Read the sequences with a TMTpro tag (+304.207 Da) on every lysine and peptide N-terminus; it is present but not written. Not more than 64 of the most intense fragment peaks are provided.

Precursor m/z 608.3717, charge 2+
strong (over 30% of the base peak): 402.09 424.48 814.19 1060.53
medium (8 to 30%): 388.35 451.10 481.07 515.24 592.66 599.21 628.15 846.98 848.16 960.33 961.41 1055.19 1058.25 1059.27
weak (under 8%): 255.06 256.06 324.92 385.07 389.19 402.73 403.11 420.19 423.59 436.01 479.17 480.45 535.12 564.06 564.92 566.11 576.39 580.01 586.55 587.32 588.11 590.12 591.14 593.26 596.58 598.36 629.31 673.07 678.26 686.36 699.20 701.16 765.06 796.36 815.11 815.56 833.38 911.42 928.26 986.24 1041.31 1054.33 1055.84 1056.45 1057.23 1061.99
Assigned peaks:
ion	m/z
y6	588.11
y7	701.16
y8	814.19
b2	515.24
b3	628.15
b4	699.20
b7	928.26
b8	1041.31
y4 or b1	402.09
parent-H2O++	599.21
y8 iso1	815.11
Putative peptide: PIIADGGIR
Est. probability: 99%
Chemical formula: C48[13C]7H95N13[15N]2O15 | Calculated monoisotopic mass: 1214.7308 Da | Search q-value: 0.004 | Measured neutral mass: 1214.729 Da | Stretches of unproven order: D5-G7

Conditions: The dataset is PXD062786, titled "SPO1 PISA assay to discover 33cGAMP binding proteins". Biological source: Bacillus phage SPO1. Enzyme: trypsin. Spectra were acquired by CID fragmentation; the instrument was Orbitrap Eclipse. The fragment scans are low resolution (about ±0.5 m/z).